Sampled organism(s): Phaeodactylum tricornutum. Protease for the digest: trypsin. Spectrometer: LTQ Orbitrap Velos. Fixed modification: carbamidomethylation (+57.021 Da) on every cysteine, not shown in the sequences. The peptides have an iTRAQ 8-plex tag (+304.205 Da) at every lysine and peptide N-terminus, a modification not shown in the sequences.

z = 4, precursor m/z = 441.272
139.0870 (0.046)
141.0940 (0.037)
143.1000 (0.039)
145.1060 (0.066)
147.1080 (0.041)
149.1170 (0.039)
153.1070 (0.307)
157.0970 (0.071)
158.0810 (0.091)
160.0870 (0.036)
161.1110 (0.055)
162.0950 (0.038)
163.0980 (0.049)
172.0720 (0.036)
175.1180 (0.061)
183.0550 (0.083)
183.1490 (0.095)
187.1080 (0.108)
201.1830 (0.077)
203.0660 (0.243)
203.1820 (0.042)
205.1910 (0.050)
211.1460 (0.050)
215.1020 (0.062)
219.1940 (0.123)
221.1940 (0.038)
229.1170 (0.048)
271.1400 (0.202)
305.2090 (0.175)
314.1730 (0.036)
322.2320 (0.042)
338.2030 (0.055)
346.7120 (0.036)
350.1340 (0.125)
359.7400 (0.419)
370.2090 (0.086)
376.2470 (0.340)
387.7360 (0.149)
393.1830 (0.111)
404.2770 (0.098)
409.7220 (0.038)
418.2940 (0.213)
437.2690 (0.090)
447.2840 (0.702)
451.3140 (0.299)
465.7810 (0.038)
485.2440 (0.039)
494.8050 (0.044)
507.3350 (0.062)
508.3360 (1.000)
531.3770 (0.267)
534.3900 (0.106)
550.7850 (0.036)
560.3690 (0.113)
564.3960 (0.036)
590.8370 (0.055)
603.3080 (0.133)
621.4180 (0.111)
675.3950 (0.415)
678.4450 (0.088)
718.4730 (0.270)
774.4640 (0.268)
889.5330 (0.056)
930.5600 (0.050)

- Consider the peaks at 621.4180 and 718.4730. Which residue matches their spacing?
  A gap of 97.0550 fits proline (P), residue mass 97.0528.

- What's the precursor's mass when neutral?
  1761.059 Da, where the mass equals 4 times (m/z − 1.00728).

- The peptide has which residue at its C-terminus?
  Lysine (K).

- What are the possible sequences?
    AAIDVVGNPLGK (99%)

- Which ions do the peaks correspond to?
    157.10 internal VG
  172.07 internal GN
  187.11 internal DV-CO
  215.10 internal DV
  229.12 internal ID
  271.14 internal VGN
  305.21 whole tag
  359.74 y(4)++
  370.21 internal VVGN
  376.25 b(1)
  447.28 b(2)
  451.31 y(1)
  494.81 y(7)++
  508.34 y(2)
  560.37 b(3)
  621.42 y(3)
  675.40 b(4)
  718.47 y(4)
  774.46 b(5)
  889.53 y(6)
  930.56 b(7)

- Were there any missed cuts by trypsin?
  Missed cleavages: none.

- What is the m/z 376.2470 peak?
  The ion at m/z 376.2470 is b(1), corresponding to the first residue (A), charge 1+.

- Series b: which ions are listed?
  b1, b2, b3, b4, b5 and b7.